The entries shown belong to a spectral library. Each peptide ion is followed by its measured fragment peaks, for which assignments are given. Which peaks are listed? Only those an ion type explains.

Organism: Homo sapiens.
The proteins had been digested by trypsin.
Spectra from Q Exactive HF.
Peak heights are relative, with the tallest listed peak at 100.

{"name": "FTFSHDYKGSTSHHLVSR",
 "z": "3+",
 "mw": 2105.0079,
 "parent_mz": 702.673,
 "data": [[175.120,48,"y(1)"],[221.128,56,"a(2)"],[306.184,32,"y(5)²⁺"],[474.302,65,"y(4)"],[540.778,17,"y(10)²⁺"],[611.361,100,"y(5)"],[686.358,28,"y(12)²⁺"],[697.001,17,"precursor-NH3³⁺"],[743.870,19,"y(13)²⁺"],[812.400,66,"y(14)²⁺"],[855.917,27,"y(15)²⁺"],[1080.549,24,"y(10)"]]}
P(correct): 99%